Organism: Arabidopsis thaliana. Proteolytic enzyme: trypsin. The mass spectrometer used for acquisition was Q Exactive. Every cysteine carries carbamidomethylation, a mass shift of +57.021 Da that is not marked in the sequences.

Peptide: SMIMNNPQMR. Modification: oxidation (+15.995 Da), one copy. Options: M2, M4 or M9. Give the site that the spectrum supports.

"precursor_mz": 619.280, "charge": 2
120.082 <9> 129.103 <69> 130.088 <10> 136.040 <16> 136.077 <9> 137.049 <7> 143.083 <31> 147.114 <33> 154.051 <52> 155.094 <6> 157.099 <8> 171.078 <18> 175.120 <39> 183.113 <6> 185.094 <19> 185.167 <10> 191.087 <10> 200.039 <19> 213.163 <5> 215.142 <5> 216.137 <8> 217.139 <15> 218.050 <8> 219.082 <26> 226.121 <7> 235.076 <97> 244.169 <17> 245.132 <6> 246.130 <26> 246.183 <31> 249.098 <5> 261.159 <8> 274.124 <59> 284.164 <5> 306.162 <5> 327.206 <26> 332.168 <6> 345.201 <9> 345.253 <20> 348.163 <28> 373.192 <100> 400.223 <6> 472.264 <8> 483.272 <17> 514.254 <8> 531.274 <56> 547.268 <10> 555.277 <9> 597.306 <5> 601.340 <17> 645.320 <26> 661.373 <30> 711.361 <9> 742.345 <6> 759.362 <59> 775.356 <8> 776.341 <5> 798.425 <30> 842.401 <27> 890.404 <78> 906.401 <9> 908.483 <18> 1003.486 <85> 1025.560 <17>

When tested against b2 at 235.076, y7 at 890.404 and y8 at 1003.486, the placement at M2 holds and the placement at M4 does not. b2 at 235.076, y7 at 890.404 and y8 at 1003.486 will fit M2 but will not fit M9. It sits on M2: SM(ox)IMNNPQMR.

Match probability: 0.99
Annotation: 171.078 b2-64 | 175.120 y1 | 235.076 b2 | 284.164 b3-64 | 306.162 y2 | 348.163 b3 | 531.274 y4 | 645.320 y5 | 759.362 y6 | 890.404 y7 | 1003.486 y8